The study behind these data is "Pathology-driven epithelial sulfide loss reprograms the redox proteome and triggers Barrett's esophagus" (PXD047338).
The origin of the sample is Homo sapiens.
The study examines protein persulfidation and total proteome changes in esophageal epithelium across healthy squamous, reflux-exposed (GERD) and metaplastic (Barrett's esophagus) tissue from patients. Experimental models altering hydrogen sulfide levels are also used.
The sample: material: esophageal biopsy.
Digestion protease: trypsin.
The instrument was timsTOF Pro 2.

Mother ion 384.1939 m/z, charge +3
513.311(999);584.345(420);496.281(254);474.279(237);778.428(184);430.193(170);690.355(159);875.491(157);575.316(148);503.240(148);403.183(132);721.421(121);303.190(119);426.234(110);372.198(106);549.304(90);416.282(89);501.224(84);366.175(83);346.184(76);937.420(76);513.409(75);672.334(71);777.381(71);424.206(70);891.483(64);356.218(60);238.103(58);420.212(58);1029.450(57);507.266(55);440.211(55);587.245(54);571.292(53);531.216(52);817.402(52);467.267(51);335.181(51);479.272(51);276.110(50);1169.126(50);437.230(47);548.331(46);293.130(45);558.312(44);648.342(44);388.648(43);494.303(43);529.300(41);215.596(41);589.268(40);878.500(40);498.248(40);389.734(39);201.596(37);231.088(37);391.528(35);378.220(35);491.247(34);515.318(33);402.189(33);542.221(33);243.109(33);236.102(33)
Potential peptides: {"M(ox)AGPGHAPLQR": "90%"}
Mods: oxidation on M1; Backbone bonds with an ion: 5 of 10; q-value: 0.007; Organism: Homo sapiens; Measured neutral mass: 1149.560 Da; Order not fixed by the main ion series: M1-G3, P8-R11
Peak labels:
366.175 b5-CH4SO
496.281 y4-NH3
513.311 y4
584.345 y5
721.421 y6
778.428 y7
875.491 y8